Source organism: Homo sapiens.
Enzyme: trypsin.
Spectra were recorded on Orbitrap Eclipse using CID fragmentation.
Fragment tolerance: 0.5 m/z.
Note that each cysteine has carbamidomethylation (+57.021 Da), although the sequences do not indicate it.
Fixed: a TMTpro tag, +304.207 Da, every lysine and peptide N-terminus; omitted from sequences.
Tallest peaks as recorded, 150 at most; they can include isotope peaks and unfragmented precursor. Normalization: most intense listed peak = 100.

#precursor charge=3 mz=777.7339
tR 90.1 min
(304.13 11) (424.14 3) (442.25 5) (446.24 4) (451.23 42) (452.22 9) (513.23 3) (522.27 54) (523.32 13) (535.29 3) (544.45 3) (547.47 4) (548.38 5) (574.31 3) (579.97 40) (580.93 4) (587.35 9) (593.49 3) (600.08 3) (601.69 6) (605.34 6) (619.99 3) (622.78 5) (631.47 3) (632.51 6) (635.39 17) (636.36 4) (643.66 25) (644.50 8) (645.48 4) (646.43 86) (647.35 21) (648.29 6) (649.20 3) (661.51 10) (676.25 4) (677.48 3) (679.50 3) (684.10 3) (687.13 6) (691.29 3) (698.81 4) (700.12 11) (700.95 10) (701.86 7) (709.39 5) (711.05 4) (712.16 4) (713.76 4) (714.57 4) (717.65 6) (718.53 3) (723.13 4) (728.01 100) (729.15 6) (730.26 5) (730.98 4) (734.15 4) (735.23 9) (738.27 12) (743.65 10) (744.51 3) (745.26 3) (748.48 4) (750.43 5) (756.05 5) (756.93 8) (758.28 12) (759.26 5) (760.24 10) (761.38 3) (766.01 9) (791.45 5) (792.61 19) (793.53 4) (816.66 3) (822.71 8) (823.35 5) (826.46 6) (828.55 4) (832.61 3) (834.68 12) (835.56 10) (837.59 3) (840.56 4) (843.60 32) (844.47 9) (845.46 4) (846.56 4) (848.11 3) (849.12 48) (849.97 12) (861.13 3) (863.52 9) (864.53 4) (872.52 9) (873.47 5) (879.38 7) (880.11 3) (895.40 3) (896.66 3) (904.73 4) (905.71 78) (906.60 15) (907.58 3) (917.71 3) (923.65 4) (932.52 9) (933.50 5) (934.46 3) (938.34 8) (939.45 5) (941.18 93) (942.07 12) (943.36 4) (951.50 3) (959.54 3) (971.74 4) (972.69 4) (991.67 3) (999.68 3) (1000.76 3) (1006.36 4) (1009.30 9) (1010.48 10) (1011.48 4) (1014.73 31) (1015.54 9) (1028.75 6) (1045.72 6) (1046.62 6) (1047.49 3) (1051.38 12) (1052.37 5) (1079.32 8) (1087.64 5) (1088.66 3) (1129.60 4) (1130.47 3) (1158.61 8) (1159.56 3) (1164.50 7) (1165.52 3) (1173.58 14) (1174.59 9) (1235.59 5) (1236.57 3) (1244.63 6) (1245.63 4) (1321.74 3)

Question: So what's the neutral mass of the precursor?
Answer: The calculation (m/z − 1.00728) × 3 returns 2330.180 Da.

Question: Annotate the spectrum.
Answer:
304.13,y2
451.23,y3
452.22,y3 M+1
522.27,y4
523.32,y4 M+1
579.97,b8++
587.35,y9++
635.39,y5
636.36,y5 M+1
646.43,b3
647.35,b3 M+1
661.51,b9++
735.23,b10++
748.48,y6
792.61,b11++
843.60,y14++
849.12,b12++
863.52,y7
864.53,y7 M+1
872.52,b5
873.47,b5 M+1
905.71,b13++
941.18,b14++
959.54,b6
1010.48,y8
1011.48,y8 M+1
1014.73,b15++
1079.32,b16++
1087.64,b7
1088.66,b7 M+1
1158.61,b8
1159.56,b8 M+1
1173.58,y9
1174.59,y9 M+1
1244.63,y10
1245.63,y10 M+1
1321.74,b9

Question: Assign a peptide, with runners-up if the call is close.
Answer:
  ELVPESQAYM(ox)DLLAFER, probability 99%

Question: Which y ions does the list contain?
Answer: y2, y3, y4, y5, y6, y7, y8, y9, y10 and y14.

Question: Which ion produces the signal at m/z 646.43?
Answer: Assignment for m/z 646.43: b3, i.e. the first 3 residues (ELV), charge 1+.